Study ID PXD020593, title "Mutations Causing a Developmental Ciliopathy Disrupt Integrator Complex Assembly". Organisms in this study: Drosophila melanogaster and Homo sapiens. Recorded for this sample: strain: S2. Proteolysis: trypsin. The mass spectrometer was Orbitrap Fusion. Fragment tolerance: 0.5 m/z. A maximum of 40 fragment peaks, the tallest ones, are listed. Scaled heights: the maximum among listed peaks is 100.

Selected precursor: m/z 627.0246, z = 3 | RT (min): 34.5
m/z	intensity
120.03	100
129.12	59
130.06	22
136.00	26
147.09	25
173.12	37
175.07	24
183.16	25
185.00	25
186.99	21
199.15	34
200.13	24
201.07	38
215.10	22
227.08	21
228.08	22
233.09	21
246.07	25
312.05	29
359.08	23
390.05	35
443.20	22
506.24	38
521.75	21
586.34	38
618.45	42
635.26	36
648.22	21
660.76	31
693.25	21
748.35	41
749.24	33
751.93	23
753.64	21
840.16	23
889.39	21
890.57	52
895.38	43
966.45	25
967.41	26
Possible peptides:
- VTELNKDLAFLEFIVK, very strong, 99%
Modified residues: none
Elemental formula: C89H143N19O25
Share of listed intensity explained: 51%
Backbone bonds with an ion: 11 of 15
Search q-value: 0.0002
Protein: LD47550p (Dmel\CG1671, Q7JQT9)
Taxon: Drosophila melanogaster
Measured neutral mass: 1878.052 Da
Residues whose order the peaks leave open: E3-L4, N5-L8
Peak identities:
| m/z | ion |
|---|---|
| 120.03 | imm(F) |
| 890.57 | y15^2+ |
| 895.38 | y7 |
| 748.35 | y6 |
| 506.24 | y4 |
| 201.07 | b2 |
| 173.12 | a2 |
| 635.26 | y5 |
| 312.05 | b3-H2O |
| 967.41 | b9-NH3 |
| 147.09 | y1 |
| 966.45 | y8 |
| 246.07 | y2 |
| 751.93 | b13-H2O^2+ |
| 359.08 | y3 |
| 840.16 | y14^2+ |
| 443.20 | b4 |
| 228.08 | y2-H2O |